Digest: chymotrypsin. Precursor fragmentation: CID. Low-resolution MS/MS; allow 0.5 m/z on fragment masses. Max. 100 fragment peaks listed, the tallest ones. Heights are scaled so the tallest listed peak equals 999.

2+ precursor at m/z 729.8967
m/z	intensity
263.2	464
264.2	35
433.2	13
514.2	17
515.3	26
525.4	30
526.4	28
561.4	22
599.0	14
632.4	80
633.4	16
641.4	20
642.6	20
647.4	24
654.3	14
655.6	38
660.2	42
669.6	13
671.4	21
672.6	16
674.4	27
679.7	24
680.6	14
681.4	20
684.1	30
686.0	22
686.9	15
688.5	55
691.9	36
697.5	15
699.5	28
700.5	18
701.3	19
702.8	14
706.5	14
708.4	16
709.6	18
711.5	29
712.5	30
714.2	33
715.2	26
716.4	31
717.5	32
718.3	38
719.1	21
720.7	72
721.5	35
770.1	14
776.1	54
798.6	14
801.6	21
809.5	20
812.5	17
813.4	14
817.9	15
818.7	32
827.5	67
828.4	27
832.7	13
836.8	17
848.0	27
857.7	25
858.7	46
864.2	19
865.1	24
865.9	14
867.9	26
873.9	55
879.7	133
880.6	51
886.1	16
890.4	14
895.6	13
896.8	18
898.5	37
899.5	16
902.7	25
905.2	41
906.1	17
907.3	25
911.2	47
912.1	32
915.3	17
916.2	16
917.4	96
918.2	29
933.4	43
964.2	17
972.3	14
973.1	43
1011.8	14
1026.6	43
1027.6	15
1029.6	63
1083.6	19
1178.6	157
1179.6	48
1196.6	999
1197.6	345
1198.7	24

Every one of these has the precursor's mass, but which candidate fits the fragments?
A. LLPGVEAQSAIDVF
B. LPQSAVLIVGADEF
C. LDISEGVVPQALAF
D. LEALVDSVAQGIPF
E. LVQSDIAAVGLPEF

D; LEALVDSVAQGIPF. b and y ions with a match: 2 for A, 1 for B, 2 for C, 13 for D and 2 for E.

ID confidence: 99%
Labelled peaks: 263.2: y2 +PF; 561.4: y5 +QGI; 632.4: y6 +A; 933.4: y9 +DSV; 827.5: b8; 898.5: b9 +A; 1026.6: b10 +Q; 1196.6: b12 +GI; 809.5: b8-H2O; 1178.6: b12-H2O; 633.4: y6 M+1; 828.4: b8 M+1; 899.5: b9 M+1; 1027.6: b10 M+1; 1197.6: b12 M+1